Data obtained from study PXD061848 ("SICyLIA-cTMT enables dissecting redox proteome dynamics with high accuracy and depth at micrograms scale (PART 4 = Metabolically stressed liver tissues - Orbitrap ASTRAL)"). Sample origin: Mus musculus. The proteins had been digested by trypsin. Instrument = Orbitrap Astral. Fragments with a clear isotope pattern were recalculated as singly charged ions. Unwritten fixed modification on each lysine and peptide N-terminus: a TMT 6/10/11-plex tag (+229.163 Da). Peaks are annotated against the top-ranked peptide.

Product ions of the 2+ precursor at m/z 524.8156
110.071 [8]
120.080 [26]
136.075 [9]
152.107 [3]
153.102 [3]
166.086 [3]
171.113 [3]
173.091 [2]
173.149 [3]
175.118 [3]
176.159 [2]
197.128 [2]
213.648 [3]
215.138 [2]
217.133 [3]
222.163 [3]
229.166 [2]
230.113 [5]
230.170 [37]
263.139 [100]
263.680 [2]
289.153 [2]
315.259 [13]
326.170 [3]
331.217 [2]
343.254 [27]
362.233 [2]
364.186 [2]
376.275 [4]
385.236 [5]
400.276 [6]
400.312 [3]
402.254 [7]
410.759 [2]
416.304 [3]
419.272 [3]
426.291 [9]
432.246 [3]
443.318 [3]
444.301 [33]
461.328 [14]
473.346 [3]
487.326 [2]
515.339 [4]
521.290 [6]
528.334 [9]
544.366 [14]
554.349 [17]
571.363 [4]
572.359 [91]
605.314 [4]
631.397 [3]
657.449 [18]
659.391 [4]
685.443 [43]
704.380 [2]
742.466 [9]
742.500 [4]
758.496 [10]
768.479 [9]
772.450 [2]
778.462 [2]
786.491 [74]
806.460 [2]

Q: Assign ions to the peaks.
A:
166.086 → y1 +F
263.139 → y2 +P
364.186 → y3 +T
343.254 → b1 +I
444.301 → b2 +T
572.359 → b3 +Q
685.443 → b4 +L
786.491 → b5 +T
426.291 → b2-H2O
554.349 → b3-H2O
768.479 → b5-H2O
315.259 → a1
416.304 → a2
544.366 → a3
657.449 → a4
758.496 → a5
197.128 → int. LT-H2O
215.138 → int. LT
230.113 → int. TQ
120.080 → Imm-F
230.170 → tag ion

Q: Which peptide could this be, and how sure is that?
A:
- ITQLTPF (almost certain)

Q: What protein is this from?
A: Long-chain fatty acid transport protein 2 (Slc27a2, O35488), residues 429 to 435.

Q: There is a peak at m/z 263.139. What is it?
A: At m/z 263.139: y2, corresponding to the last 2 residues (PF), charge 1+.

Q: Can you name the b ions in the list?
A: b1, b2, b3, b4 and b5.

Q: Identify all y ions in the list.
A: y1, y2 and y3.